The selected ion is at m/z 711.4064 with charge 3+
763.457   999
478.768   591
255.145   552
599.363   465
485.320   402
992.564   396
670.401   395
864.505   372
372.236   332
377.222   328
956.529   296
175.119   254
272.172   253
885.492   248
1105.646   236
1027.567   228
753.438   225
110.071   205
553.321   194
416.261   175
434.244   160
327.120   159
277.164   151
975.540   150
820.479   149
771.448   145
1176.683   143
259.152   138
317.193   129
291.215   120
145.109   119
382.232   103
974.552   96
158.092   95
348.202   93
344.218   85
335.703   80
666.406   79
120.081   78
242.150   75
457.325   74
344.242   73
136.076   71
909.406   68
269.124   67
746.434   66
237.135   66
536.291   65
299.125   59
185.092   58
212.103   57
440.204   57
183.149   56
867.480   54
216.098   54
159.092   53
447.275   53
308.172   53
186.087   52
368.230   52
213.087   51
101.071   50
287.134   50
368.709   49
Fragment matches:
mz,ion
175.119,y1
317.193,y3
416.261,y4
553.321,y5
277.164,y5²⁺
666.406,y6
763.457,y7
382.232,y7²⁺
864.505,y8
992.564,y9
1105.646,y10
1176.683,y11
259.152,b1
372.236,b2
485.320,b3
599.363,b4
670.401,b5
771.448,b6
885.492,b7
956.529,b8
1027.567,b9
158.092,y1-NH3
536.291,y5-NH3
746.434,y7-NH3
974.552,y9-H2O
975.540,y9-NH3
753.438,b6-H2O
867.480,b7-H2O
344.242,a2
457.325,a3
186.087,internal-NA
216.098,internal-TN
237.135,internal-HV
242.150,internal-LQ
269.124,internal-NAT-H2O
287.134,internal-NAT
308.172,internal-HVA
348.202,internal-PLH
447.275,internal-PLHV
101.071,imm(Q)
110.071,imm(H)
145.109,cleaved tag
Peptide matches:
* [iTRAQ4plex]-NLINATNAALQTPLHVAAR [99%]
Mods: an iTRAQ 4-plex tag on the N-terminus; Formula: C90[13C]3H158N29[15N]O27; Precursor error: -0.5 ppm; Explained intensity: 71%; Cleavages seen: 17 of 18; Taxon: Mus musculus; Precursor neutral mass: 2131.197 Da

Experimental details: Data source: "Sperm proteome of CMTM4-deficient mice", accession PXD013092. Taxonomy: Mus musculus. Conditions of this sample: material: sperm; itraq mix: Cmtm4 knockout and wild type. Digested with trypsin. Instrument for these spectra: Q Exactive.